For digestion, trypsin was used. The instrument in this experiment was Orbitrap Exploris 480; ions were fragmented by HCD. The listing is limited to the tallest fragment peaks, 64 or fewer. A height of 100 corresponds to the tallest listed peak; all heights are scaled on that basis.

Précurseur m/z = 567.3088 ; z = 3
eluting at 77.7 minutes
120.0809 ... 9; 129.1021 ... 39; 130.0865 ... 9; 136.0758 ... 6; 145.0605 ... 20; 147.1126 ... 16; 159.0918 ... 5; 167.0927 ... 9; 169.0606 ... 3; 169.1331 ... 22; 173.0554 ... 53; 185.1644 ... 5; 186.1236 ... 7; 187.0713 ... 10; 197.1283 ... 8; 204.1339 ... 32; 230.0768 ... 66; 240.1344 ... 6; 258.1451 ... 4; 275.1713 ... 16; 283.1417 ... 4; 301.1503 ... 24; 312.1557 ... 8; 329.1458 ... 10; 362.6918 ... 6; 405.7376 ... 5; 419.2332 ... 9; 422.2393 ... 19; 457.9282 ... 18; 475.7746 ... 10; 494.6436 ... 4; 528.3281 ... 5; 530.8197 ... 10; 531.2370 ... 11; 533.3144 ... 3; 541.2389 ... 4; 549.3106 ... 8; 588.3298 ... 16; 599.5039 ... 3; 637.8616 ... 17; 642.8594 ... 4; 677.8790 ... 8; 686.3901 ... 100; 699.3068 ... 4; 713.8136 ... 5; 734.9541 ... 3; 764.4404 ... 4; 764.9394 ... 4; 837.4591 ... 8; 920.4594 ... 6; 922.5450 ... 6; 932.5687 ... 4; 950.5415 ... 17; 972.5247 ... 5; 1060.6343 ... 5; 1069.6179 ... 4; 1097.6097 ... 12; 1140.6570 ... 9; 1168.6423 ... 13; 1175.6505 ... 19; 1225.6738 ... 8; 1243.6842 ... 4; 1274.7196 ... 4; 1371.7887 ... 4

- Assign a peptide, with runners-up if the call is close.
  - (carb)-EGVPVDQQRLIFAGK - 0.90

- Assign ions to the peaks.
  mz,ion
147.1126,y1
204.1339,y2
275.1713,y3
422.2393,y4
932.5687,y8
1060.6343,y9
530.8197,y9^2+
1175.6505,y10
588.3298,y10^2+
1274.7196,y11
637.8616,y11^2+
686.3901,y12^2+
457.9282,y12^3+
764.4404,y14^2+
173.0554,b1
230.0768,b2
329.1458,b3
129.1021,y1-18
130.0865,y1-17
186.1236,y2-18
258.1451,y3-17
677.8790,y12-17^2+
145.0605,a1
301.1503,a3
169.1331,int. VP-28
197.1283,int. VP
312.1557,int. PVD
120.0809,immonium F
764.9394,y14^2+ iso1